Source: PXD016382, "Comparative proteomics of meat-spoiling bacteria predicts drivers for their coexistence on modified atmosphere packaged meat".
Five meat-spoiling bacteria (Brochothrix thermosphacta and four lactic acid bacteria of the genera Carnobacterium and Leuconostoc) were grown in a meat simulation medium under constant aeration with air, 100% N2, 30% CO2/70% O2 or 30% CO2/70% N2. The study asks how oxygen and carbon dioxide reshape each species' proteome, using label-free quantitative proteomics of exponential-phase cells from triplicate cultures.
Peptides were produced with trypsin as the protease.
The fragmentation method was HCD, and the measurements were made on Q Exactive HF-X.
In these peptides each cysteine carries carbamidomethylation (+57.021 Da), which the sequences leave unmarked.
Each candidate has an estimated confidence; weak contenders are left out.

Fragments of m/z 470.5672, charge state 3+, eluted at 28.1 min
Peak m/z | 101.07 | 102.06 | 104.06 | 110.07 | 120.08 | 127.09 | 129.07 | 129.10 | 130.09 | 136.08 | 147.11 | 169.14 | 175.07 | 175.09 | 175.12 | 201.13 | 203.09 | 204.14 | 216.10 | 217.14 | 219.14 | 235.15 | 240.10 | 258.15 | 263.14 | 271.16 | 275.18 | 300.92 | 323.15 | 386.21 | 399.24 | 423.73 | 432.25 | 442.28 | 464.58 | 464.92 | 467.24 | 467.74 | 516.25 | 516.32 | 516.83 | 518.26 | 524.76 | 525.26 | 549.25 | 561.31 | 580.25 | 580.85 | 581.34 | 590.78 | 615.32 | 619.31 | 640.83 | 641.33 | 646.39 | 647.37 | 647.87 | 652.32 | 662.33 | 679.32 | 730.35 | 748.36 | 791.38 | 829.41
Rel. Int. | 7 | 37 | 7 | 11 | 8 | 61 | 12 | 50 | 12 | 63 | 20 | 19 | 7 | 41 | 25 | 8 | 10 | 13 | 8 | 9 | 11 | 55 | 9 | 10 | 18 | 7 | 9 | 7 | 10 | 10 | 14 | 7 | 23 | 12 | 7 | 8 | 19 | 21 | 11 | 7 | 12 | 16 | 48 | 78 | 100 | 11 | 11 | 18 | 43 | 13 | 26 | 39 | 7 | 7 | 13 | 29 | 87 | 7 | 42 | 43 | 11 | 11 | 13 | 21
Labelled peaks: 147.11 is y1, 275.18 is y2, 518.26 is y4, 619.31 is y5, 748.36 is y6, 271.16 is b2, 549.25 is b4, 662.33 is b5, 791.38 is b6, 129.10 is y1-H2O, 130.09 is y1-NH3, 258.15 is y2-NH3, 386.21 is y3-H2O, 730.35 is y6-H2O, 101.07 is imm Q, 102.06 is imm E, 136.08 is imm Y
Proposed peptide: NRYDLETNEQK
How sure: near certain
Calculated mass: 1408.6583 Da | Backbone bonds with an ion: 7 of 10 | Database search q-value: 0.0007 | Species: Carnobacterium maltaromaticum | Observed mass: 1408.680 Da | Residues the ladder does not order: N1-R2, Y3-D4, N8-E9